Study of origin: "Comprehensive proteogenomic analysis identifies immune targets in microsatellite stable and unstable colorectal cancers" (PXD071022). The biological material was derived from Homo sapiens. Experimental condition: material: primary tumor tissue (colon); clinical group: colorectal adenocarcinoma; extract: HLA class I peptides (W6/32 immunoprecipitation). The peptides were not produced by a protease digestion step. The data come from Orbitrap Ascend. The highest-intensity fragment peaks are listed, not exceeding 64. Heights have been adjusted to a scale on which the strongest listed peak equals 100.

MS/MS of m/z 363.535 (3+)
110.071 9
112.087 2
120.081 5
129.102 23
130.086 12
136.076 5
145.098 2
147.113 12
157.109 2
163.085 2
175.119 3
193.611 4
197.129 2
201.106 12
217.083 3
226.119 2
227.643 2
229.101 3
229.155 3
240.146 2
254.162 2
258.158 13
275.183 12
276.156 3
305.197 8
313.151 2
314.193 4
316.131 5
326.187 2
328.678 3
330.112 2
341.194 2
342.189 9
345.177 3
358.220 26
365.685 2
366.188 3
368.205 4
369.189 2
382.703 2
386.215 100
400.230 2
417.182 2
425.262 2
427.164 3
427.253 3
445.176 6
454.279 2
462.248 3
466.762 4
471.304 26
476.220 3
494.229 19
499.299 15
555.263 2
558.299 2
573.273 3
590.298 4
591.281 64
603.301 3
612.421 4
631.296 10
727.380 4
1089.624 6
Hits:
1. RTQLPQSMK (0.95)
Calculated monoisotopic mass: 1087.5808 Da | Bonds covered: 4 of 8 | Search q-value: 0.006 | Source protein: Short transient receptor potential channel 4-associated protein (TRPC4AP, Q8TEL6) | Position in protein: 372-380 | Protein's organism: Homo sapiens | Precursor neutral mass: 1087.583 Da | Residues whose order the peaks leave open: R1-T2, P5-M8
Peak assignments: 112.087 imm(R-NH3), 129.102 y(1)-H2O, 130.086 y(1)-NH3, 147.113 y(1), 193.611 b(3)++, 240.146 b(2)-H2O, 258.158 b(2), 313.151 internal PQS, 358.220 a(3), 368.205 b(3)-H2O, 369.189 b(3)-NH3, 386.215 b(3), 471.304 a(4), 476.220 y(4)-NH3, 499.299 b(4), 573.273 y(5)-NH3, 590.298 y(5)